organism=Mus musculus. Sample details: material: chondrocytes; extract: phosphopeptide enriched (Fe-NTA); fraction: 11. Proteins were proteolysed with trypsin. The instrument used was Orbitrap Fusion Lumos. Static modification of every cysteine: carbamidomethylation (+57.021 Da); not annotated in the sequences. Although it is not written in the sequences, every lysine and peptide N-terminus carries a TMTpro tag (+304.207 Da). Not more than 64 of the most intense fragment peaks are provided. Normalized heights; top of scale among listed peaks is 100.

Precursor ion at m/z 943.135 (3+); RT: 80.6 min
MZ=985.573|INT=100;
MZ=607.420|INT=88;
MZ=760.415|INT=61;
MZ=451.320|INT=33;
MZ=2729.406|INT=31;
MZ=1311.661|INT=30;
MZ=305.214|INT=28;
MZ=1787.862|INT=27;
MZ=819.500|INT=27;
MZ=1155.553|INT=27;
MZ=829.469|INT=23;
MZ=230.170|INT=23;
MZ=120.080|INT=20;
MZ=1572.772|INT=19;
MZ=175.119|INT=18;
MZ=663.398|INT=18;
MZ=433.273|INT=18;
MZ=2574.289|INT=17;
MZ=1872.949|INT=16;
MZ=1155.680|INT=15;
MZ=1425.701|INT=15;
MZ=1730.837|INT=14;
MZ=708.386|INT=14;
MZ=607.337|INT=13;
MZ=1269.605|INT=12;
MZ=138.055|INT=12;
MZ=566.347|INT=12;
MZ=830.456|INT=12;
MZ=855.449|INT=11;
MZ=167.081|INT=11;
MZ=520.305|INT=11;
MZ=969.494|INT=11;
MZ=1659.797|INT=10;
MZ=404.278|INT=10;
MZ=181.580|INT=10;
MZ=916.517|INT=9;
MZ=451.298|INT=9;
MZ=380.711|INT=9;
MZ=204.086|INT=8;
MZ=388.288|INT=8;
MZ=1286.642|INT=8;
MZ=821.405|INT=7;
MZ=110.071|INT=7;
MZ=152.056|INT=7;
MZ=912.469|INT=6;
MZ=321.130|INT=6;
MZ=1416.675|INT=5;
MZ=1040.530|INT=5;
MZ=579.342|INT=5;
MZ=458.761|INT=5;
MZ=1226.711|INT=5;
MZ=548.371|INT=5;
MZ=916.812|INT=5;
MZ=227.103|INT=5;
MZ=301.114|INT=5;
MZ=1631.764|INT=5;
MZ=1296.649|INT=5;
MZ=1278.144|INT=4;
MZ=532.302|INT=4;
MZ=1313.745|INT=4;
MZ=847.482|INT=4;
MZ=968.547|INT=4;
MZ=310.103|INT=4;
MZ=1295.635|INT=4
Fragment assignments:
- 451.32: y1
- 566.35: y2
- 663.40: y3
- 1040.53: y6
- 1631.76: y13
- 1311.66: b10
- 1425.70: b12
- 1572.77: b13
- 1659.80: b14
- 1730.84: b15
- 1787.86: b16
- 829.47: y5-H3PO4
- 821.41: b14-H2O^2
- 301.11: int(GGAD)
- 120.08: F immonium
- 305.21: whole tag
Proposed peptides:
1. RQSSTFGGADGGFSAGIPS(+79.97)PDK (confidence 0.80)
2. RQSSTFGGADGGFS(+79.97)AGIPSPDK (confidence 0.20)
Protein: UV radiation resistance-associated protein (Uvrag, Q8K245) | Location: 479-500 | Observed mass: 2826.383 Da